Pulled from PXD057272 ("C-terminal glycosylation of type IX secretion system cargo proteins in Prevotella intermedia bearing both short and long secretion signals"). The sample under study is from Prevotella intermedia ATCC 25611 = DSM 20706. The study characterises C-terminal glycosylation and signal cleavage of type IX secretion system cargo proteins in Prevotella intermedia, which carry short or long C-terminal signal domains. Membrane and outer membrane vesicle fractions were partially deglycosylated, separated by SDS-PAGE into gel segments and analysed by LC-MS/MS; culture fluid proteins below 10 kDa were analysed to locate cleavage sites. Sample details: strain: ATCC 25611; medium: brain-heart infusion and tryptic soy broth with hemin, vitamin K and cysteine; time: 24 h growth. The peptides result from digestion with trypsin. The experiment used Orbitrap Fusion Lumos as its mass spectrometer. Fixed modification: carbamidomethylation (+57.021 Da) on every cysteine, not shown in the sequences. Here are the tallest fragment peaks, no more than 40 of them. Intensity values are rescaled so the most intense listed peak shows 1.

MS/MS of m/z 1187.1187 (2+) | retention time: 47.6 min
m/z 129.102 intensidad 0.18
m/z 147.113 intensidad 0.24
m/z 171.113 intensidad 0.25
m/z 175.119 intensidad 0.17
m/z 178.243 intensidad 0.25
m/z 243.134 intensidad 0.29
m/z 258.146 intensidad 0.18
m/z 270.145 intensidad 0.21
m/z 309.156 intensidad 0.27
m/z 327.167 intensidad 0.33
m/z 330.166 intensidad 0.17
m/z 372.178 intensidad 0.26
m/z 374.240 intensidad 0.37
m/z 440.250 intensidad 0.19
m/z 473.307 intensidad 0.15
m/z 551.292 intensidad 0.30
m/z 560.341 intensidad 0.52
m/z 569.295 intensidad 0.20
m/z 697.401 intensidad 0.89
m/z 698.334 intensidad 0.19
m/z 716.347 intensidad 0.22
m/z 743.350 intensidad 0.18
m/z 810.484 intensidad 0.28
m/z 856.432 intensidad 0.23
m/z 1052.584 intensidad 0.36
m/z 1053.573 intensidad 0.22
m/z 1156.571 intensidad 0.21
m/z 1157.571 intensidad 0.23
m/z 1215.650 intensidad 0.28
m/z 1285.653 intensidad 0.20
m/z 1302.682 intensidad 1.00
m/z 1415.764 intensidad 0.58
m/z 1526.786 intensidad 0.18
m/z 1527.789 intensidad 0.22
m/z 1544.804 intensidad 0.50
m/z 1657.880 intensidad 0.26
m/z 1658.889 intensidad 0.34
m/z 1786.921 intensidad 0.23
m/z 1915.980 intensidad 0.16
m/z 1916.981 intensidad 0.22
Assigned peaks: y1-H2O at 129.10, y1 at 147.11, b2 at 171.11, internal LE at 243.13, b3 at 258.15, b4-H2O at 327.17, internal SLE at 330.17, internal LEE at 372.18, y3 at 374.24, b5-H2O at 440.25, y4 at 473.31, y5 at 560.34, b6-H2O at 569.30, y6 at 697.40, b7-H2O at 698.33, b7 at 716.35, y7 at 810.48, y9 at 1052.58, y10 at 1215.65, y11-NH3 at 1285.65, y11 at 1302.68, y12 at 1415.76, y13-H2O at 1526.79, y13-NH3 at 1527.79, y13 at 1544.80, y14 at 1657.88, y14 M+1 at 1658.89, y15 at 1786.92, y16 at 1915.98, y16 M+1 at 1916.98
Sequences that fit:
#1 GLSSLEELELSYNQLHSVNLK (confidence 0.99)
Formula: C104H169N27O36 | Calculated mass: 2372.2224 Da | Mass error: +0.2 ppm | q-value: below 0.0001 | Order not shown by the fragments: G1-L2, S4-L5, N13-Q14, N19-L20